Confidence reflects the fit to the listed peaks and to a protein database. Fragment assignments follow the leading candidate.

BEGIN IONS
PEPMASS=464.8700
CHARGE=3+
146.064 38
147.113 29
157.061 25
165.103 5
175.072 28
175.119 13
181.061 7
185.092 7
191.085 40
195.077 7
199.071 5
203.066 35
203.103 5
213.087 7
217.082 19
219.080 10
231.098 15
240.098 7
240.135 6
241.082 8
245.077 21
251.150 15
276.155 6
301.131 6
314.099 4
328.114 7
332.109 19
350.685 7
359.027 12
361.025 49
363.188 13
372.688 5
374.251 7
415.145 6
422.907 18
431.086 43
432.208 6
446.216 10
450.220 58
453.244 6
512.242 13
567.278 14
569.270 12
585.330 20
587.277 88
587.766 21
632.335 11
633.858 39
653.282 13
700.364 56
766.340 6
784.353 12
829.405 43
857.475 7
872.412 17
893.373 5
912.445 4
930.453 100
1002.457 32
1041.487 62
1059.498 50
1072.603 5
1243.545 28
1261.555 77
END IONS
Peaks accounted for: y1+ = 147.113, int SS-H2O = 157.061, int SS = 175.072, a2+ = 191.085, int SE-H2O = 199.071, int SD = 203.066, int ET-CO = 203.103, int ET-H2O = 213.087, int SE = 217.082, b2+ = 219.080, int ET = 231.098, int DE = 245.077, int LH = 251.150, y2+ = 276.155, int SDE-H2O = 314.099, int SDE = 332.109, y6++ = 350.685, y3+ = 363.188, y4-H2O+ = 432.208, y4+ = 450.220, y5-H2O+ = 569.270, y5+ = 587.277, y10++ = 587.766, y6+ = 700.364, y7+ = 829.405, y8-H2O+ = 912.445, y8+ = 930.453, y9-H2O+ = 1041.487, y9+ = 1059.498, y11-H2O+ = 1243.545, y11+ = 1261.555
Assignment: MSDETELHSSEK
Estimated probability: 99%
Modified residues: none; Calculated mass: 1391.5875 Da; Intensity explained: 66%; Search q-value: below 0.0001; Order taken from the database: none

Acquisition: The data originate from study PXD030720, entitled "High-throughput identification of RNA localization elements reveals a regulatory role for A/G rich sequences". Sample source (organism): Mus musculus. Recorded for this sample: material: RNA pull-down eluate from differentiated neuronal cell lysate; extract: desthiobiotinylated RNA affinity purification. Cleaved with trypsin. The instrument used was Q Exactive HF. These are deconvoluted peaks, so an ion of higher charge, the precursor included, can appear at its 1+ m/z.